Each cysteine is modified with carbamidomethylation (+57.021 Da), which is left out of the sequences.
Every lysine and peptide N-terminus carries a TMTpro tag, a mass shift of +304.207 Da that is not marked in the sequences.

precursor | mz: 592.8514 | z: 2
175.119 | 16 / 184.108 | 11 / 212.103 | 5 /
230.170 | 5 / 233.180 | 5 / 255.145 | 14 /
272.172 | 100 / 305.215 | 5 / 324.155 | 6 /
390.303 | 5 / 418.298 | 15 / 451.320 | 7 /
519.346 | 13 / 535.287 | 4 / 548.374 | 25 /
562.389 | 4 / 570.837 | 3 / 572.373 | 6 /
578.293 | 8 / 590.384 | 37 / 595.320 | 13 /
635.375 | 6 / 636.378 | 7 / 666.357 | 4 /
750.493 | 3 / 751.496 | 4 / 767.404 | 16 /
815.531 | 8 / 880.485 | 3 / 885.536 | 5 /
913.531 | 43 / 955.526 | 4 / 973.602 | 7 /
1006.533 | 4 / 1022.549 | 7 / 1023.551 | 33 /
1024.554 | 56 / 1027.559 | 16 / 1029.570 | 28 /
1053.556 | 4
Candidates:
  LTAPPEPR (prob. 98%)
Mods: only the fixed ones
Elemental formula: C47[13C]7H90N12[15N]2O15
Theoretical neutral mass: 1183.6886 Da
Mass error: -0.3 ppm
Intensity explained: 55%
Bond coverage: 5 of 7
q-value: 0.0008
Protein's organism: Mus musculus
Order not shown by the fragments: P4-E6
Explained peaks:
| m/z | ion |
|---|---|
| 175.119 | y(1) +R |
| 272.172 | y(2) +P |
| 595.320 | y(5) +PPE |
| 666.357 | y(6) +A |
| 767.404 | y(7) +T |
| 418.298 | b(1) +L |
| 519.346 | b(2) +T |
| 590.384 | b(3) +A |
| 913.531 | b(6) +PPE |
| 255.145 | y(2)-NH3 |
| 578.293 | y(5)-NH3 |
| 572.373 | b(3)-H2O |
| 390.303 | a(1) |
| 562.389 | a(3) |
| 885.536 | a(6) |
| 324.155 | internal PPE |
| 305.215 | intact tag |

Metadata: Taxon: Mus musculus. Sample conditions: extract: streptavidin-enriched biotinylated proteins; fraction: fraction 5. Proteins were cut into peptides with trypsin. Dissociation method: HCD.